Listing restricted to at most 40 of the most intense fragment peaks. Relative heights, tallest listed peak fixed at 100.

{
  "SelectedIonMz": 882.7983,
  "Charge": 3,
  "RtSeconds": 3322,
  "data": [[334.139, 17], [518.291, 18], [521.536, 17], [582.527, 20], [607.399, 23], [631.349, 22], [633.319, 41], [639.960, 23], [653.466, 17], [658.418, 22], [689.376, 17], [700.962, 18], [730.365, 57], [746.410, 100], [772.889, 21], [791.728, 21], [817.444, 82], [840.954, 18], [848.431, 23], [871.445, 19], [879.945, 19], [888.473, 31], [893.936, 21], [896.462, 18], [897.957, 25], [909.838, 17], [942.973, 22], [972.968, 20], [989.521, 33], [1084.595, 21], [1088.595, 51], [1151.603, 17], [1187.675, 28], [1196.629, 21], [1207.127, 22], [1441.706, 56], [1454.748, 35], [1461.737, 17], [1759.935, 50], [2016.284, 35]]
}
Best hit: TMLDVAHLNLSYTVVTAAIDGQVSK
Probability: 0.90
Modifications: none; Matched intensity: 50%; Cleavages seen: 9 of 24; Measured neutral mass: 2645.373 Da; Stretches of unproven order: T1-T13, G21-V23, S24-K25
Peak identities:
- 746.410: y7
- 817.444: y8
- 730.365: b13^2+
- 1441.706: b13-H2O
- 1088.595: y11
- 633.319: y6
- 989.521: y10
- 888.473: y9
- 1187.675: y12
- 1207.127: b23^2+
- 1084.595: y21-H2O^2+
- 871.445: y9-NH3
- 879.945: b16^2+
- 518.291: y5

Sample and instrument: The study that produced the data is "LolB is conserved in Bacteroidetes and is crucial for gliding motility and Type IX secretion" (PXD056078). Species sampled: Flavobacterium johnsoniae. enzyme=trypsin. Recorded on timsTOF Pro.